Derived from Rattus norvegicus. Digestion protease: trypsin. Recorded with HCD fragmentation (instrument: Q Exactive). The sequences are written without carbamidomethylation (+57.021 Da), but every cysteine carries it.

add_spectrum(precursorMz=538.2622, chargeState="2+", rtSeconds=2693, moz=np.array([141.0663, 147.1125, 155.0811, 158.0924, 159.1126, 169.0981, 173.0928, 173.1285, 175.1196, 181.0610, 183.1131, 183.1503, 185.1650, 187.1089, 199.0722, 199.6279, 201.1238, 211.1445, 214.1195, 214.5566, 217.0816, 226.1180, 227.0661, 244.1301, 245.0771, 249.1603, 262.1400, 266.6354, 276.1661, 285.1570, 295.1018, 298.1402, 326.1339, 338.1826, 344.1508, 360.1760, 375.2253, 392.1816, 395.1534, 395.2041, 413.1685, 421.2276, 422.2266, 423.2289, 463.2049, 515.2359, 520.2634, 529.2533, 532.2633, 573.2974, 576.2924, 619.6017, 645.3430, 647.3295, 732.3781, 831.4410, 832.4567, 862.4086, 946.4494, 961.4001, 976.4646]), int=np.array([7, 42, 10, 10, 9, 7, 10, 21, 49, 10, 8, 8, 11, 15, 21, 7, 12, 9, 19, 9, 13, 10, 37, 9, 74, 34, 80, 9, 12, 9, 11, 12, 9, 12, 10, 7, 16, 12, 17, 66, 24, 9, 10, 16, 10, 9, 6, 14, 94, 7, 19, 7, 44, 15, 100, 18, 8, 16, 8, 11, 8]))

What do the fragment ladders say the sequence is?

For the precursor at m/z 538.2622 in charge state 2+, the neutral mass is 1074.510 Da.

Reading the y ions from the C-terminus, with water plus a proton (19.018) as the start:
y1 175.1196: +156.1018 = R
y2 338.1826: +163.0630 = Y
y3 395.2041: +57.0215 = G
y4 532.2633: +137.0592 = H
y5 645.3430: +113.0797 = L/I
y6 732.3781: +87.0351 = S
y7 831.4410: +99.0629 = V
The gap from the last y ion to the whole peptide (MH+) is 244.08, which corresponds to a mass that would fit D + E, or M(+15.99) + P

Partial sequence: [244.08]VSLHGYR. L is written for L/I.

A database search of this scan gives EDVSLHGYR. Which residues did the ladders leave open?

- ED: calculated 244.070, observed 244.08
Whole peptide: calculated 1074.509 Da, measured 1074.510.

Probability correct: 0.99
Annotated peaks: 175.1196 (y1) | 338.1826 (y2) | 395.2041 (y3) | 532.2633 (y4) | 266.6354 (y4 2+) | 645.3430 (y5) | 732.3781 (y6) | 831.4410 (y7) | 245.0771 (b2) | 158.0924 (y1-NH3) | 515.2359 (y4-NH3) | 227.0661 (b2-H2O) | 326.1339 (b3-H2O) | 413.1685 (b4-H2O) | 217.0816 (a2) | 529.2533 (precursor-H2O 2+) | 159.1126 (internal VS-CO) | 169.0981 (internal VS-H2O) | 173.1285 (internal SL-CO) | 183.1131 (internal SL-H2O) | 187.1089 (internal VS) | 201.1238 (internal SL)